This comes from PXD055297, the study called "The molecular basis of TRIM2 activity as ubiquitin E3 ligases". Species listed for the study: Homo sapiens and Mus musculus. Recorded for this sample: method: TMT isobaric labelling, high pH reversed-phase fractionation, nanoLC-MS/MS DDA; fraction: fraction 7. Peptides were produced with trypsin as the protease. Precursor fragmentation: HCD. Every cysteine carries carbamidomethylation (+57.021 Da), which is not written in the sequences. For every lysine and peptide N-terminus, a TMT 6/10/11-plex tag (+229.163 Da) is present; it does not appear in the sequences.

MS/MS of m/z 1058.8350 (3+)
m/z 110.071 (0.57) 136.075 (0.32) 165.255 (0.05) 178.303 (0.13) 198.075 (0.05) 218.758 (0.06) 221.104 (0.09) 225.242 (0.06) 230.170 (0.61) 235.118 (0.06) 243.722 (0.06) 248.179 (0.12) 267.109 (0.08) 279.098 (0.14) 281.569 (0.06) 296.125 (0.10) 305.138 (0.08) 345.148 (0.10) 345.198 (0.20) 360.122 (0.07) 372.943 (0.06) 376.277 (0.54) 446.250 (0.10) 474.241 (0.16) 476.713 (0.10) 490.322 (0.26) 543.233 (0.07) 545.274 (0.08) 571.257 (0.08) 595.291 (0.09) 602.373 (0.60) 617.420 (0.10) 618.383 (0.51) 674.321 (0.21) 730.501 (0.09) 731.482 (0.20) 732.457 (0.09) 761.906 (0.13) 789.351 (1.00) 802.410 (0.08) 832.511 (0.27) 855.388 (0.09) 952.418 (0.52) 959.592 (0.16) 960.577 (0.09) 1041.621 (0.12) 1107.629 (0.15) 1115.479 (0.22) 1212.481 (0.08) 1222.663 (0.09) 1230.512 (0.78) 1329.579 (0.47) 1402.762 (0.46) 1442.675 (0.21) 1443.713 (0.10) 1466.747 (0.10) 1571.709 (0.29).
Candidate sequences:
1. DEAEDYYDVIEHPM[+15.9949]DFQTIQNK (confidence 99%)
Modifications: oxidation on M14; Formula: C134[13C]8H210N30[15N]2O48S; Theoretical neutral mass: 3173.4905 Da; Intensity explained: 74%; Backbone bonds with an ion: 19 of 21; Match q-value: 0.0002; From protein: Tyrosine-protein kinase BAZ1B (Baz1b, Q9Z277); Position in protein: 1367-1388; Protein's organism: Mus musculus; Neutral mass: 3173.483 Da; Residues whose order the peaks leave open: P13-M14, T18-I19
Marked peaks: imm. H (110.071); imm. Y (136.075); cleaved tag (230.170); int. HP (235.118); int. EH (267.109); int. DY (279.098); b1 (345.198); int. PM[+15.9949]D (360.122); y1 (376.277); a2 (446.250); b2 (474.241); y2 (490.322); b3 (545.274); y3 (618.383); b4 (674.321); b5 (789.351); y11^2 (802.410); y5 (832.511); b6 (952.418); y6 (960.577); y7 (1107.629); b7 (1115.479); b8-H2O (1212.481); y8 (1222.663); b8 (1230.512); b9 (1329.579); y10-CH4SO (1402.762); b10 (1442.675); y10 (1466.747); b11 (1571.709)